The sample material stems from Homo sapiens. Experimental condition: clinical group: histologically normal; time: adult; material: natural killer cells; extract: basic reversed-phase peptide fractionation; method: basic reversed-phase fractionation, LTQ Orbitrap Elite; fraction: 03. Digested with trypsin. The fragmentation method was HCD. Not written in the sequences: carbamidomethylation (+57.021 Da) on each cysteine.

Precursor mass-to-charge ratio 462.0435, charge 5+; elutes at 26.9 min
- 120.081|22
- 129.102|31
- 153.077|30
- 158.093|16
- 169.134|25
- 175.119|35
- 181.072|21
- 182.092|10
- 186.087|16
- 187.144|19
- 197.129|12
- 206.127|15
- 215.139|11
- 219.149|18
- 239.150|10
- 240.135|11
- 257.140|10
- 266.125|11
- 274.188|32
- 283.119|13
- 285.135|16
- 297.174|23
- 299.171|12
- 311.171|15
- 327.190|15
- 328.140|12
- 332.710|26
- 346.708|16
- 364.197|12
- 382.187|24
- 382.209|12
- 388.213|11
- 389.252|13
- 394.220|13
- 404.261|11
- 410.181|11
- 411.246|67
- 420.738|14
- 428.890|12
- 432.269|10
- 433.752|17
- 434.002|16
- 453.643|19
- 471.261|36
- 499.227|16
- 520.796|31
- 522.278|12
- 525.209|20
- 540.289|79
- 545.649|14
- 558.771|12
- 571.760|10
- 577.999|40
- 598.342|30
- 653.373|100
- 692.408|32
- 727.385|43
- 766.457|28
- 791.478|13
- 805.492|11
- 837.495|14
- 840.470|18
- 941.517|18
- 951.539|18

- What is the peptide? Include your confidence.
  [+43.0058]-HFVDSHHQKPVNAIIEHVR, secure

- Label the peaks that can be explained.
  175.119	y_1
274.188	y_2
411.246	y_3
206.127	y_3^2+
540.289	y_4
653.373	y_5
327.190	y_5^2+
766.457	y_6
837.495	y_7
951.539	y_8
181.072	b_1
328.140	b_2
158.093	y_1-NH3
394.220	y_3-NH3
522.278	y_4-H2O
571.760	b_9-NH3^2+
153.077	a_1
299.171	internal NAI
311.171	internal PVN
382.209	internal PVNA
120.081	F immonium

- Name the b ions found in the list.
  b1 and b2.

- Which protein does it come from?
  Staphylococcal nuclease domain-containing protein 1 (SND1, Q7KZF4), residues 185 to 203.

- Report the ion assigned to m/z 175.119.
  What appears at m/z 175.119 is y_1, namely the last residue (R), charge 1+.

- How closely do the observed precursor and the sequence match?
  -0.7 ppm, based on a calculated m/z of 462.0438.